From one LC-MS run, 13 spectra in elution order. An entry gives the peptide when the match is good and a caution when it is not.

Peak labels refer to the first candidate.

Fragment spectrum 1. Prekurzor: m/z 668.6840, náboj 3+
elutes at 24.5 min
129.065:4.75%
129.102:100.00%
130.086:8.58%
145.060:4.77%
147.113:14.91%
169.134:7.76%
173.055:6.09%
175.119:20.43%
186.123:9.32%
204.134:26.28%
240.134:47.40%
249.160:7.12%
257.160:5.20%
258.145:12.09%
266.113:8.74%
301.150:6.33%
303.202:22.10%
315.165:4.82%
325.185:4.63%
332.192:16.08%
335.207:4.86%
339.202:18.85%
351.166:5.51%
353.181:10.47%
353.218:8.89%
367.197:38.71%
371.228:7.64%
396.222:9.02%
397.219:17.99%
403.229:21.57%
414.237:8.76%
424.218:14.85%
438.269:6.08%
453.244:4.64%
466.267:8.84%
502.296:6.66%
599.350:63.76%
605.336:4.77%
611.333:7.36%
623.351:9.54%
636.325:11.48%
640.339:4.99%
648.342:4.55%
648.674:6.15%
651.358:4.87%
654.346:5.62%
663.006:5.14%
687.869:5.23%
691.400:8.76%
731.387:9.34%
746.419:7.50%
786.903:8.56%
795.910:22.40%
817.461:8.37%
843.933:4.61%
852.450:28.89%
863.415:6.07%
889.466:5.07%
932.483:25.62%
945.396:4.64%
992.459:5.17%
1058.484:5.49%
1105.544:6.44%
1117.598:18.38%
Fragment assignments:
- 147.11: y1 +K
- 332.19: y3 +GQ
- 403.23: y4 +A
- 502.30: y5 +V
- 599.35: y6 +P
- 746.42: y7 +F
- 817.46: y8 +A
- 932.48: y9 +D
- 1117.60: y11 +GK
- 623.35: y12^2+ +K
- 687.87: y13^2+ +E
- 731.39: y14^2+ +S
- 795.91: y15^2+ +E
- 852.45: y16^2+ +I
- 611.33: y17^3+ +K
- 173.06: b1 +[+43.0058]-E
- 301.15: b2 +K
- 414.24: b3 +I
- 129.10: y1-H2O
- 130.09: y1-NH3
- 257.16: y2-H2O
- 258.15: y2-NH3
- 315.17: y3-NH3
- 786.90: y15-H2O^2+
- 843.93: y16-NH3^2+
- 396.22: b3-H2O
- 145.06: a1
- 663.01: precursor-NH3^3+
- 129.07: int(AG)
- 186.12: int(KG)
- 325.19: int(PVAG)
- 353.22: int(KIE-H2O)
- 371.23: int(KIE)
- 453.24: int(PVAGQ)
Putative peptide: [+43.0058]-EKIESEKGKDAFPVAGQK (99%)

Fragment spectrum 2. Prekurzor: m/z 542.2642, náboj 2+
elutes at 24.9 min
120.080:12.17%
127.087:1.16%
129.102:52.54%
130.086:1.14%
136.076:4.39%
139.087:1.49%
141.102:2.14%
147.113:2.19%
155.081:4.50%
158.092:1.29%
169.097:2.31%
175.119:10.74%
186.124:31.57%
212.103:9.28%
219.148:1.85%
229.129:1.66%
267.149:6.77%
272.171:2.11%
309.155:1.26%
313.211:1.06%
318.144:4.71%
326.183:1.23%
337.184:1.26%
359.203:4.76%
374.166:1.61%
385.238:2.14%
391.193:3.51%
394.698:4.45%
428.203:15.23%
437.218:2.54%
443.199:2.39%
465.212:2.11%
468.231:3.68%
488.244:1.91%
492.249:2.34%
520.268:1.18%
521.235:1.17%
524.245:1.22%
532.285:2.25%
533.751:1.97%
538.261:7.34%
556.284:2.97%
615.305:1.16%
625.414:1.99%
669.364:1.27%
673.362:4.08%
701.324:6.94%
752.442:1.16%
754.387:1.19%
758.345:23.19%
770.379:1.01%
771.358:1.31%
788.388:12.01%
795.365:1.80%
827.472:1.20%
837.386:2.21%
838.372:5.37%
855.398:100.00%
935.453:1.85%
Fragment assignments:
- 175.12: y1 +R
- 391.19: y3 +SE
- 538.26: y4 +F
- 701.32: y5 +Y
- 758.35: y6 +G
- 855.40: y7 +P
- 428.20: y7^2+
- 492.25: y8^2+ +K
- 229.13: b2 +[+43.0058]-GK
- 326.18: b3 +P
- 158.09: y1-NH3
- 374.17: y3-NH3
- 521.24: y4-NH3
- 837.39: y7-H2O
- 838.37: y7-NH3
- 212.10: b2-NH3
- 309.16: b3-NH3
- 533.75: precursor-NH3^2+
- 127.09: int(PG-CO)
- 155.08: int(PG)
- 318.14: int(PGY)
- 465.21: int(PGYF)
- 120.08: imm(F)
- 136.08: imm(Y)
Putative peptide: [+43.0058]-GKPGYFSER (99%)

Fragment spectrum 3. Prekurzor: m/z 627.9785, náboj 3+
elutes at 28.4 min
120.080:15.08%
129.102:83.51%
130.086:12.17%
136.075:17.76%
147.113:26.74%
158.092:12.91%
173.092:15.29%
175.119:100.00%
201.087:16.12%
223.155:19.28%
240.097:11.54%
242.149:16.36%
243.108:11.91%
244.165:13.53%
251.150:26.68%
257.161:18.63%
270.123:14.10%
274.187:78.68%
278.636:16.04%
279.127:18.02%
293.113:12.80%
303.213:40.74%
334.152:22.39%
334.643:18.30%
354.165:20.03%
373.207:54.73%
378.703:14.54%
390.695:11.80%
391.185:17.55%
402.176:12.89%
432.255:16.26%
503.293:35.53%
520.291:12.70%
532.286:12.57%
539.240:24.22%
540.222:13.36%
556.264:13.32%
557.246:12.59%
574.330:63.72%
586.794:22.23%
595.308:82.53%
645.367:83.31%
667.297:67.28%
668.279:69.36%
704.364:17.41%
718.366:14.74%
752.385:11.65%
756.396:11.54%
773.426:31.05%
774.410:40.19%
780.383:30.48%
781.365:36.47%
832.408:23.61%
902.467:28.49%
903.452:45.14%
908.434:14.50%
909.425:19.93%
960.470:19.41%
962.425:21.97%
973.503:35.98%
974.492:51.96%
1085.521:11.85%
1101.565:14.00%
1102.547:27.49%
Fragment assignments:
- 175.12: y1 +R
- 303.21: y2 +K
- 432.26: y3 +E
- 503.29: y4 +A
- 574.33: y5 +A
- 645.37: y6 +A
- 774.41: y7 +Q[+0.9840]
- 903.45: y8 +E
- 974.49: y9 +A
- 1102.55: y10 +Q
- 251.15: b2 +HL
- 539.24: b4 +C[+57.0215]Q
- 270.12: b4^2+
- 667.30: b5 +Q
- 334.15: b5^2+
- 780.38: b6 +L
- 390.70: b6^2+
- 908.43: b7 +Q
- 158.09: y1-NH3
- 756.40: y7-H2O
- 378.70: y7-H2O^2+
- 1085.52: y10-NH3
- 223.16: a2
- 752.39: a6
- 173.09: int(AE-CO)
- 201.09: int(AE)
- 242.15: int(QL)
Putative peptide: HLC[+57.0215]QQLQAEQ[+0.9840]AAAEKR (80%); alternatively HLC[+57.0215]QQLQ[+0.9840]AEQAAAEKR (10%)

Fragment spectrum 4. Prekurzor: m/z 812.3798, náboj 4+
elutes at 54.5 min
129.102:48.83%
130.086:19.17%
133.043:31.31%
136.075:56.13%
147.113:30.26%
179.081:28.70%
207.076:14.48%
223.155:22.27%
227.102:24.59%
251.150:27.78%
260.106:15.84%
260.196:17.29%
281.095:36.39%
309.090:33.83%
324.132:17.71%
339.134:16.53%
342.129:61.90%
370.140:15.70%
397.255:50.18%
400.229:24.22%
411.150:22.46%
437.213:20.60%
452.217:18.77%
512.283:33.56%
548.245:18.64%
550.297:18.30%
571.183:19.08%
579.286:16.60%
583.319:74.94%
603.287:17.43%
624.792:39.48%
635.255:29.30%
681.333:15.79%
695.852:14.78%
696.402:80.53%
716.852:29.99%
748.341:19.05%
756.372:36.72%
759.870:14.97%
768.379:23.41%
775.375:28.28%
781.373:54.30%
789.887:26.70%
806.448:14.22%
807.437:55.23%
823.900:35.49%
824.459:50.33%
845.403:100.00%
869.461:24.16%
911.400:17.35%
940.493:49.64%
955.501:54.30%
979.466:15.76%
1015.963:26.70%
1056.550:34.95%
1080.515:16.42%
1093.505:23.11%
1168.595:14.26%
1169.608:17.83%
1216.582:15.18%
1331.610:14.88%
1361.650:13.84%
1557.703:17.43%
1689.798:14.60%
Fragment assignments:
- 147.11: y1 +K
- 260.20: y2 +I
- 397.26: y3 +H
- 512.28: y4 +D
- 583.32: y5 +A
- 696.40: y6 +L
- 824.46: y7 +Q
- 955.50: y8 +M
- 1056.55: y9 +T
- 1216.58: y10 +C[+57.0215]
- 1331.61: y11 +D
- 1557.70: y13 +PE
- 207.08: b1 +[+43.0058]-Y
- 370.14: b2 +Y
- 635.26: b4 +QH
- 748.34: b5 +L
- 911.40: b6 +Y
- 624.79: b9^2+ +SIH
- 1361.65: b10 +L
- 681.33: b10^2+
- 716.85: b11^2+ +A
- 781.37: b12^2+ +E
- 1689.80: b13 +Q
- 845.40: b13^2+
- 1015.96: b16^2+ +PED
- 129.10: y1-H2O
- 130.09: y1-NH3
- 806.45: y7-H2O
- 807.44: y7-NH3
- 1093.51: b8-H2O
- 179.08: a1
- 223.16: int(HL-CO)
- 227.10: int(PE)
- 251.15: int(HL)
- 260.11: int(MQ)
- 324.13: int(ADH)
- 342.13: int(PED)
- 437.21: int(LADH)
- 133.04: imm(C(cam))
- 136.08: imm(Y)
Putative peptide: [+43.0058]-YYQHLYSIHLAEQPEDC[+57.0215]TMQLADHIK (99%)

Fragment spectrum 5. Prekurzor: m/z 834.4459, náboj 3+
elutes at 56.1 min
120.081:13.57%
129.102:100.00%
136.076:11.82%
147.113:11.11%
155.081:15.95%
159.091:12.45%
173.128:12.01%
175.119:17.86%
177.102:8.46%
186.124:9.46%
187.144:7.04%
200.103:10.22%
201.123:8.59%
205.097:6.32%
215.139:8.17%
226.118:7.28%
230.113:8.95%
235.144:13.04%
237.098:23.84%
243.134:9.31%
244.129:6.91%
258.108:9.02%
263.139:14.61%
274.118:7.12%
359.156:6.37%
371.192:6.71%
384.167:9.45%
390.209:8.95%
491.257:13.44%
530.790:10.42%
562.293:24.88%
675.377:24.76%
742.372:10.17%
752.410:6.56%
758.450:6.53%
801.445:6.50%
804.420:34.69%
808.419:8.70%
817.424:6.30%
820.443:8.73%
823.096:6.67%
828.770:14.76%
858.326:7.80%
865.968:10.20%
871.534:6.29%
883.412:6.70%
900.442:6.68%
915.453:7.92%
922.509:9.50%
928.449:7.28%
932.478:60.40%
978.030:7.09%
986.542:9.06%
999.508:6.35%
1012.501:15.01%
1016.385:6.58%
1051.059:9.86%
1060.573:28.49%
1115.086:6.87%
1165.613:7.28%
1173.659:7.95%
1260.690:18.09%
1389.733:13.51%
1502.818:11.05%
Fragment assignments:
- 175.12: y1 +R
- 390.21: y3 +SQ
- 491.26: y4 +T
- 562.29: y5 +A
- 675.38: y6 +L
- 804.42: y7 +E
- 932.48: y8 +Q
- 1060.57: y9 +K
- 530.79: y9^2+
- 1173.66: y10 +L
- 1260.69: y11 +S
- 1389.73: y12 +E
- 1502.82: y13 +L
- 801.45: y14^2+ +V
- 865.97: y15^2+ +E
- 922.51: y16^2+ +L
- 986.54: y17^2+ +Q
- 1051.06: y18^2+ +E
- 1115.09: y19^2+ +Q
- 1165.61: y20^2+ +T
- 900.44: b7
- 999.51: b8 +V
- 915.45: y8-NH3
- 978.03: y17-NH3^2+
- 883.41: b7-NH3
- 828.77: precursor-NH3^3+
- 173.13: int(SL-CO)
- 201.12: int(SL)
- 215.14: int(LE-CO)
- 230.11: int(TQ)
- 243.13: int(LE)
- 258.11: int(QE)
- 359.16: int(TQE)
- 371.19: int(EQL)
Putative peptide: [+43.0058]-KTQEQLEVLESLKQELATSQR (99%)

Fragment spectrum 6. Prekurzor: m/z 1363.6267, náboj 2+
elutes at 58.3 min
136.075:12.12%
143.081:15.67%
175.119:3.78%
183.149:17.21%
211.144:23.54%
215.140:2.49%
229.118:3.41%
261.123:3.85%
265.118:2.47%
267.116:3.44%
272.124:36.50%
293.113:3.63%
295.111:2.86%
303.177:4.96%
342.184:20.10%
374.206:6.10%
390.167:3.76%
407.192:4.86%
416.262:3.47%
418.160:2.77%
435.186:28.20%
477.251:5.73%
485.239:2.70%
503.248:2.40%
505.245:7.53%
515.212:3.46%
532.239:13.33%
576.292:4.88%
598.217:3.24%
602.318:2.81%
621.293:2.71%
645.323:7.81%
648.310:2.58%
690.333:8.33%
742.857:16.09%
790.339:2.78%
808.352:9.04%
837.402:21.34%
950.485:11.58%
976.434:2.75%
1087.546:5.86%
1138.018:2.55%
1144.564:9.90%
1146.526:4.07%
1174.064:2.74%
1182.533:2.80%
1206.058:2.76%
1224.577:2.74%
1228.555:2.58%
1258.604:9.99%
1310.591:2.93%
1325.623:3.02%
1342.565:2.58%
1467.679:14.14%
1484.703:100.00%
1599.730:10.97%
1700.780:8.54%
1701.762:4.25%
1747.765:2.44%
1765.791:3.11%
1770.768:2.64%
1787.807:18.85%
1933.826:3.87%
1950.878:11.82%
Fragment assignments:
- 175.12: y1 +R
- 303.18: y2 +Q
- 416.26: y3 +I
- 576.29: y4 +C[+57.0215]
- 690.33: y5 +N
- 837.40: y6 +F
- 950.49: y7 +I
- 1087.55: y8 +H
- 1144.56: y9 +G
- 1258.60: y10 +N
- 1484.70: y12 +PE
- 742.86: y12^2+
- 1599.73: y13 +D
- 1700.78: y14 +T
- 1787.81: y15 +S
- 1950.88: y16 +Y
- 1146.53: y19^2+ +PIM
- 143.08: b1 +[+43.0058]-V
- 272.12: b2 +E
- 435.19: b3 +Y
- 532.24: b4 +P
- 645.32: b5 +I
- 1467.68: y12-NH3
- 1770.77: y15-NH3
- 1138.02: y19-NH3^2+
- 407.19: a3
- 183.15: int(PI-CO)
- 211.14: int(PI)
- 261.12: int(YP)
- 265.12: int(EY-CO)
- 267.12: int(MY-CO)
- 293.11: int(EY)
- 295.11: int(MY)
- 342.18: int(PIM)
- 374.21: int(YPI)
- 390.17: int(EYP)
- 503.25: int(EYPI)
- 505.25: int(YPIM)
- 648.31: int(PENGHI)
- 136.08: imm(Y)
Putative peptide: [+43.0058]-VEYPIMYSTDPENGHIFNC[+57.0215]IQR (99%)

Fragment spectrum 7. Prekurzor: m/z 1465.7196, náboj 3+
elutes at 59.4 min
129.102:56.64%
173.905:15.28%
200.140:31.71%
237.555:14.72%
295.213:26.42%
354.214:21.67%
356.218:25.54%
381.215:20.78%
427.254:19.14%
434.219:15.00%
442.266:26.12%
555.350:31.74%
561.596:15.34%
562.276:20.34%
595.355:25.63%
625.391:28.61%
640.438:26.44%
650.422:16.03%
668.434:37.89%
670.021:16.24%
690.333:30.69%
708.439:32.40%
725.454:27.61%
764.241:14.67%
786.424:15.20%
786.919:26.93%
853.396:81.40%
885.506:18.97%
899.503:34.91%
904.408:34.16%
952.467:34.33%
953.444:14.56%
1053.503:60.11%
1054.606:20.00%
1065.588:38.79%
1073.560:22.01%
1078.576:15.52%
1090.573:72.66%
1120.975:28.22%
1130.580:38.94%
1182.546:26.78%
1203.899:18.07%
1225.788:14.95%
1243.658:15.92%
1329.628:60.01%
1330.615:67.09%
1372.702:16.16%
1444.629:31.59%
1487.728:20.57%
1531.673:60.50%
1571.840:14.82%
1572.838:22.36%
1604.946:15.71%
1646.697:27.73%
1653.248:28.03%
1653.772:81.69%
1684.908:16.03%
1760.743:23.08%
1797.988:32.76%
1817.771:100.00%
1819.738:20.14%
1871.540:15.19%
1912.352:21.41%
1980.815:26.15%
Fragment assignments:
- 434.22: y3 +C[+57.0215]VR
- 562.28: y4 +Q
- 690.33: y5 +Q
- 853.40: y6 +Y
- 952.47: y7 +V
- 1053.50: y8 +T
- 1182.55: y9 +E
- 1329.63: y10 +F
- 1444.63: y11 +D
- 1531.67: y12 +S
- 1646.70: y13 +D
- 1760.74: y14 +N
- 1817.77: y15 +G
- 1980.82: y16 +Y
- 1120.98: y18^2+ +PY
- 1653.25: y27^2+
- 200.14: b2 +AK
- 442.27: b4 +IE
- 555.35: b5 +L
- 668.43: b6 +L
- 725.45: b7 +G
- 1090.57: b10 +SYD
- 1571.84: b14
- 786.42: b14^2+
- 1684.91: b15 +L
- 1797.99: b16 +I
- 899.50: b16^2+
- 1912.35: y32-NH3^2+
- 295.21: b3-H2O
- 650.42: b6-H2O
- 708.44: b7-NH3
- 1073.56: b10-NH3
- 640.44: a6
- 354.21: int(PQK)
- 356.22: int(IEL)
- 595.36: int(PQKQL)
- 786.92: b14^2+ M+1
- 1572.84: b14 M+1
Putative peptide: AKIELLGSYDPQKQLIIEDPYYGNDSDFETVYQQC[+57.0215]VR (99%)

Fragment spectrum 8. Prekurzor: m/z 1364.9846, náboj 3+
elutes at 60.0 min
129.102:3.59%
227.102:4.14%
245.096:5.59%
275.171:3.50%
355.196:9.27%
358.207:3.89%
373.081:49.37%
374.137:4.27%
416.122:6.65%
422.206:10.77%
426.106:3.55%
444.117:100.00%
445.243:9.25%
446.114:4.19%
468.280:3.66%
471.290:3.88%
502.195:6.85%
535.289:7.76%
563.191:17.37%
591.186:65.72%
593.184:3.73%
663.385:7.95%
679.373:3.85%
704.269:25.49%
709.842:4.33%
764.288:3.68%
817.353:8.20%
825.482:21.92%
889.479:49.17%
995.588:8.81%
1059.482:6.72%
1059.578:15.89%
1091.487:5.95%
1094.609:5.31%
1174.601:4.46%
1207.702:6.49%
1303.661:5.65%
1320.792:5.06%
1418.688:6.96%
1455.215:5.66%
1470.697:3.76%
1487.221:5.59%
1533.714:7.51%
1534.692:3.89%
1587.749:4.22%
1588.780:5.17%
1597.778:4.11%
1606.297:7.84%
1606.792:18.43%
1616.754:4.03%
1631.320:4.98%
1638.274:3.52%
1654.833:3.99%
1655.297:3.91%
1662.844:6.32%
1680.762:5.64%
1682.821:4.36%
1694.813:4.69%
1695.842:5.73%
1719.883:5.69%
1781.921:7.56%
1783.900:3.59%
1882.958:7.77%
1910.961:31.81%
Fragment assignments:
- 275.17: y2 +QK
- 422.21: y3 +M[+15.9949]
- 535.29: y4 +L
- 663.39: y5 +K
- 889.48: y7 +PE
- 445.24: y7^2+
- 1059.58: y9 +GL
- 1174.60: y10 +D
- 1303.66: y11 +E
- 1418.69: y12 +D
- 709.84: y12^2+
- 1533.71: y13 +D
- 1680.76: y14 +F
- 129.10: y1-H2O
- 358.21: y3-CH4SO
- 471.29: y4-CH4SO
- 825.48: y7-CH4SO
- 995.59: y9-CH4SO
- 1470.70: b14-NH3
- 1781.92: b17-NH3
- 1910.96: b18-NH3
- 355.20: int(PEK)
- 468.28: int(LPEK)
Putative peptide: C[+57.0215]GDGAFLLTTTPRPVIVEPMEQFDDEDGLPEKLM[+15.9949]QK (90%)

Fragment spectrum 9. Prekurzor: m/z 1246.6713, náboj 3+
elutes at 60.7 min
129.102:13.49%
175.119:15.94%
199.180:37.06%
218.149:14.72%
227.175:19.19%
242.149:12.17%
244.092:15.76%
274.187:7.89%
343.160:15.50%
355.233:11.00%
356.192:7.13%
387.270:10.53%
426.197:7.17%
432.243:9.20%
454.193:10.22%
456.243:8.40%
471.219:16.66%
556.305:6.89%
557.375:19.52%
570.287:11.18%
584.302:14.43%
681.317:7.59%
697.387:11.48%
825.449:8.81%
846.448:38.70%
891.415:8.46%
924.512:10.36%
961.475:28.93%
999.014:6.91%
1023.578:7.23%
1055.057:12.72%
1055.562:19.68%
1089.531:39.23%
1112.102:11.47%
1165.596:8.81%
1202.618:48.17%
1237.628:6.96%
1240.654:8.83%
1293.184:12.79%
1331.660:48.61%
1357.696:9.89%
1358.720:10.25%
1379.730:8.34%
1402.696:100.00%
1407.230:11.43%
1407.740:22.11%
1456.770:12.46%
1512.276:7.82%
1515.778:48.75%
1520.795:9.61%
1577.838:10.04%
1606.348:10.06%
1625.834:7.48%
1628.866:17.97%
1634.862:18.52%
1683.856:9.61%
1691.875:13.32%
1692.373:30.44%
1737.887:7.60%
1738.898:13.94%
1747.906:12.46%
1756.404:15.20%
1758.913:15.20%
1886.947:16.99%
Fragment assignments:
- 175.12: y1 +R
- 274.19: y2 +V
- 387.27: y3 +I
- 557.38: y5 +GL
- 846.45: y7 +C[+57.0215]E
- 961.48: y8 +D
- 1089.53: y9 +Q
- 1202.62: y10 +L
- 1331.66: y11 +E
- 1402.70: y12 +A
- 1515.78: y13 +I
- 1628.87: y14 +L
- 1886.95: y16 +EE
- 1293.18: y22^2+
- 1357.70: y23^2+ +E
- 1407.23: y24^2+ +V
- 1456.77: y25^2+ +V
- 1520.80: y26^2+ +Q
- 1691.88: y30^2+
- 227.18: b2 +IL
- 355.23: b3 +Q
- 584.30: b6 +DGG
- 697.39: b7 +L
- 825.45: b8 +Q
- 924.51: b9 +V
- 1023.58: b10 +V
- 1055.06: b19^2+
- 999.01: y17-H2O^2+
- 1512.28: y26-NH3^2+
- 199.18: a2
- 556.31: a6
- 1240.65: precursor-NH3^3+
- 242.15: int(LQ)
- 244.09: int(QD)
- 343.16: int(DGGL)
- 356.19: int(QNL)
- 456.24: int(QVVE)
- 1055.56: b19^2+ M+1
- 1407.74: y24^2+ M+1
- 1692.37: y30^2+ M+1
Putative peptide: ILQDGGLQVVEKQNLSKEELIAELQDC[+57.0215]EGLIVR isolated at M+1 (90%)

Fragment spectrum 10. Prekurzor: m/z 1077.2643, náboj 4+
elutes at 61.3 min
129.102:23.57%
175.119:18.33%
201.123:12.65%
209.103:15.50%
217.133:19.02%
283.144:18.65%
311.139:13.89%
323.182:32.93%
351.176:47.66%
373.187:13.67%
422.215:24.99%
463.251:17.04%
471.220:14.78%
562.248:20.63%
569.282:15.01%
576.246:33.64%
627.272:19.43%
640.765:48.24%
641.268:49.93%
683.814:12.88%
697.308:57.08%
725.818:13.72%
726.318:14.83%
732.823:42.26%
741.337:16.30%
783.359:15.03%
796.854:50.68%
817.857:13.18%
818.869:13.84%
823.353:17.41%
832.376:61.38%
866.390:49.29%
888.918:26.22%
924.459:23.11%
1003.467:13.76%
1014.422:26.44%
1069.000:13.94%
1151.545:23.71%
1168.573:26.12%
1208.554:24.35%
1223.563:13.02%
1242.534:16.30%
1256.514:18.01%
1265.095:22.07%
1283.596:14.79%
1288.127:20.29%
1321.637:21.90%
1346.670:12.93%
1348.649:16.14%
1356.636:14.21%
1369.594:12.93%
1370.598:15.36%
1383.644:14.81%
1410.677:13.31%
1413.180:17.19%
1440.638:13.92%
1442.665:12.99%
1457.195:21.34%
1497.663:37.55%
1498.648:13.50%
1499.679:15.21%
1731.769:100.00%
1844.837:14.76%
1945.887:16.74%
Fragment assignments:
- 175.12: y1 +R
- 866.39: y7
- 1256.51: y10 +TEC[+57.0215]
- 1369.59: y11 +L
- 1440.64: y12 +A
- 1497.66: y13 +G
- 817.86: y14^2+ +H
- 1731.77: y15 +P
- 1844.84: y16 +L
- 1945.89: y17 +T
- 1208.55: y22^2+
- 1265.10: y23^2+ +I
- 1321.64: y24^2+ +I
- 351.18: b4
- 422.22: b5 +A
- 569.28: b6 +F
- 1014.42: b10
- 576.25: b11^2+ +H
- 640.77: b12^2+ +E
- 697.31: b13^2+ +L
- 732.82: b14^2+ +A
- 796.85: b15^2+ +Q
- 832.38: b16^2+ +A
- 888.92: b17^2+ +I
- 1348.65: y25-NH3^2+
- 323.18: a4
- 209.10: int(AH)
- 641.27: b12^2+ M+1
- 1370.60: y11 M+1
Putative peptide: AAAHAFESNDHELAQAIIDGANITLPHGALTEC[+57.0215]YDELGNR isolated at M+1 (90%)

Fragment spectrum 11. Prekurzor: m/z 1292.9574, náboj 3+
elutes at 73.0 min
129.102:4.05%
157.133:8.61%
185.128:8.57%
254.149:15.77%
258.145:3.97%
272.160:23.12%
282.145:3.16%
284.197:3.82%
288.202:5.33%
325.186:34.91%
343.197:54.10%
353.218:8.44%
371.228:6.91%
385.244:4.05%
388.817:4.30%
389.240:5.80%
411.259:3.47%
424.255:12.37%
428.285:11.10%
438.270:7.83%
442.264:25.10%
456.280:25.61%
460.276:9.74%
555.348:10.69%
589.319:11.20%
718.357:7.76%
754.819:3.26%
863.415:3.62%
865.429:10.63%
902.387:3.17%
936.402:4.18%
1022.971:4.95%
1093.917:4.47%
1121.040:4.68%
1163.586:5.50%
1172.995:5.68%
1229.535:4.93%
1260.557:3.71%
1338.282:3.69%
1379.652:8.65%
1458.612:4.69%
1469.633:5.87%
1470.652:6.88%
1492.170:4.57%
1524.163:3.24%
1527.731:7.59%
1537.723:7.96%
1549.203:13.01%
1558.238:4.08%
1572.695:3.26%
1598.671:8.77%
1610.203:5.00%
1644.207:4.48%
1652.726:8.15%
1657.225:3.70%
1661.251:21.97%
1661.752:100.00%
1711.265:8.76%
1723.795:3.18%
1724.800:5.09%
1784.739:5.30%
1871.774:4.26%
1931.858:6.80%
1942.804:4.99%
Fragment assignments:
- 389.24: y3 +LEK
- 460.28: y4 +A
- 589.32: y5 +E
- 718.36: y6 +E
- 865.43: y7 +F
- 1163.59: y10 +ANL
- 1537.72: y14
- 1661.25: y29^2+
- 185.13: b2 +AI
- 272.16: b3 +S
- 343.20: b4 +A
- 456.28: b5 +L
- 555.35: b6 +V
- 129.10: y1-H2O
- 258.15: y2-H2O
- 371.23: y3-H2O
- 442.26: y4-H2O
- 1652.73: y29-NH3^2+
- 254.15: b3-H2O
- 325.19: b4-H2O
- 438.27: b5-H2O
- 157.13: a2
- 428.29: a5
- 284.20: int(ALV)
- 385.24: int(ISAL)
- 1661.75: y29^2+ M+1
Putative peptide: AISALVPQGGPVLC[+57.0215]RDEMEEWSASEANLFEEALEK isolated at M+1 (80%); alternatively AISALVPQ[+0.9840]GGPVLC[+57.0215]RDEMEEWSASEANLFEEALEK (5%); alternatively other (15%)

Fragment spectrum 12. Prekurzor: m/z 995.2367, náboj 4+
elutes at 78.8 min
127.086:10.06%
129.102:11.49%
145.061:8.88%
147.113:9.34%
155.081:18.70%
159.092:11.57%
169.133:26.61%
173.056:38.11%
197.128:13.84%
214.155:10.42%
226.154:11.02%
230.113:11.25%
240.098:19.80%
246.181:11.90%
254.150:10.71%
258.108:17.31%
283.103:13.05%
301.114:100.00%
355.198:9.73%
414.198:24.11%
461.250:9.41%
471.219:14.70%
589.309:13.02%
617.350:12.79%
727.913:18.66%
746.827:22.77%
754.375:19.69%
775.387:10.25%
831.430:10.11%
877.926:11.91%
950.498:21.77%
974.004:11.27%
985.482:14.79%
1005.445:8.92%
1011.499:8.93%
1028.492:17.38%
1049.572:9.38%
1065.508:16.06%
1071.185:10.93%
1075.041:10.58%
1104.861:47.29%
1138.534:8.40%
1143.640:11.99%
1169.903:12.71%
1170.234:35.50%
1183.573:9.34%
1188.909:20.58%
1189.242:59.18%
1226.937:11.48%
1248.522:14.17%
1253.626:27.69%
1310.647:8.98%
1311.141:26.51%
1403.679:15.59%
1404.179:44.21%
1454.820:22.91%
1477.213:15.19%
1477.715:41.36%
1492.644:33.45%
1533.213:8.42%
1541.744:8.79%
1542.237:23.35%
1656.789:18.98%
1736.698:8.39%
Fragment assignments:
- 147.11: y1 +K
- 246.18: y2 +V
- 617.35: y5 +LEE
- 831.43: y14^2+
- 1075.04: y18^2+
- 1310.65: y22^2+
- 1403.68: y23^2+ +W
- 1477.21: y24^2+ +F
- 1541.74: y25^2+ +E
- 1169.90: y29^3+
- 1188.91: y30^3+ +G
- 173.06: b1 +[+43.0058]-E
- 301.11: b2 +Q
- 414.20: b3 +L
- 471.22: b4 +G
- 129.10: y1-H2O
- 1533.21: y25-NH3^2+
- 283.10: b2-H2O
- 145.06: a1
- 254.15: int(GPV)
- 355.20: int(GPVT)
- 159.09: imm(W)
- 1170.23: y29^3+ M+1
- 1189.24: y30^3+ M+1
- 1311.14: y22^2+ M+1
- 1404.18: y23^2+ M+1
- 1477.72: y24^2+ M+1
- 1542.24: y25^2+ M+1
Putative peptide: [+43.0058]-EQLGPVTQEFWDNLEKETEGLRQEMSKDLEEVK (90%)

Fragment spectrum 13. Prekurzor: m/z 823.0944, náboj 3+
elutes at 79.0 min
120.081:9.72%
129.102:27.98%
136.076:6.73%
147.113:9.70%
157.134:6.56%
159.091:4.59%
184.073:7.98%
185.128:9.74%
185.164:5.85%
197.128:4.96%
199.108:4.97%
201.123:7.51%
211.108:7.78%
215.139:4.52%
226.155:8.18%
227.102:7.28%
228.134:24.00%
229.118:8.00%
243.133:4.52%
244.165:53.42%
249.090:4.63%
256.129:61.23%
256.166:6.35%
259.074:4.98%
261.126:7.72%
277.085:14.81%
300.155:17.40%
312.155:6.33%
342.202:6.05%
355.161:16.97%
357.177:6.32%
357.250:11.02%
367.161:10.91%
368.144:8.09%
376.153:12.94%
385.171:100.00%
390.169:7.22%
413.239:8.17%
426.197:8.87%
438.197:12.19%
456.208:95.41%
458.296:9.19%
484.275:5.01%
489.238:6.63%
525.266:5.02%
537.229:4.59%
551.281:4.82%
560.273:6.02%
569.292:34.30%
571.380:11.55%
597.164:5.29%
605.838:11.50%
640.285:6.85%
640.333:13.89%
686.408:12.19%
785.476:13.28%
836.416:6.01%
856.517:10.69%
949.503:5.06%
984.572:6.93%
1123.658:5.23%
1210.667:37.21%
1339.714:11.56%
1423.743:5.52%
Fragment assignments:
- 147.11: y1 +K
- 244.17: y2 +P
- 357.25: y3 +L
- 458.30: y4 +T
- 571.38: y5 +L
- 686.41: y6 +D
- 785.48: y7 +V
- 856.52: y8 +A
- 984.57: y9 +Q
- 1210.67: y11 +PE
- 605.84: y11^2+
- 1339.71: y12 +E
- 129.10: y1-H2O
- 226.16: y2-H2O
- 484.28: y9-NH3^2+
- 256.17: int(ALA)
- 300.16: int(ALD)
- 342.20: int(LDL)
- 355.16: int(PEQ)
- 413.24: int(LALD)
- 426.20: int(PEQA)
- 525.27: int(PEQAV)
Putative peptide: [+43.0058]-N[+0.9840]LEALALDLMEPEQAVDLTLPK (70%); alternatively [+43.0058]-NLEALALDLMEPEQAVDLTLPK isolated at M+1 (30%)

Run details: Material from Homo sapiens was analysed. The digest was prepared with trypsin. The data were collected using HCD fragmentation.